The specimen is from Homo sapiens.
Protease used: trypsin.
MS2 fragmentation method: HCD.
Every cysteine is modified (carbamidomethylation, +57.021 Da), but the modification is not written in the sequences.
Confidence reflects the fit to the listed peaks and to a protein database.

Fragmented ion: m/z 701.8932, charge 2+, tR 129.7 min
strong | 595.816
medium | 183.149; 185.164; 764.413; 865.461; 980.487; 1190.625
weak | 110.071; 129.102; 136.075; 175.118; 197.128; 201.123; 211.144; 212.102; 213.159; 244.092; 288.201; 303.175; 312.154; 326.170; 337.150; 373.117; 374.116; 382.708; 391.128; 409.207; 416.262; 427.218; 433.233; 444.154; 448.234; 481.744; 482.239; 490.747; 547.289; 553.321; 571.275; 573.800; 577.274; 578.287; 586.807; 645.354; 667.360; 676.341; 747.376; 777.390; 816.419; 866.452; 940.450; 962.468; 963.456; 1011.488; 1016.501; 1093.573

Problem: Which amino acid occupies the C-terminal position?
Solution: R = arginine.

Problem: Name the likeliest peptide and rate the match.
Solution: LVPIDTPNHLQR
Estimated probability: 0.99
Next best: none

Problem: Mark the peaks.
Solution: 175.118 is y1; 303.175 is y2; 416.262 is y3; 553.321 is y4; 667.360 is y5; 764.413 is y6; 382.708 is y6^2+; 865.461 is y7; 433.233 is y7^2+; 980.487 is y8; 490.747 is y8^2+; 1093.573 is y9; 547.289 is y9^2+; 1190.625 is y10; 595.816 is y10^2+; 645.354 is y11^2+; 213.159 is b2; 962.468 is y8-H2O; 963.456 is y8-NH3; 481.744 is y8-H2O^2+; 482.239 is y8-NH3^2+; 586.807 is y10-H2O^2+; 185.164 is a2; 183.149 is PI-CO internal; 197.128 is VP internal; 211.144 is PI internal; 212.102 is PN internal; 326.170 is PID internal; 427.218 is PIDT internal; 110.071 is immonium H

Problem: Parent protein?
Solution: E3 ubiquitin-protein ligase HECTD3 (HECTD3, Q5T447), residues 152 to 163.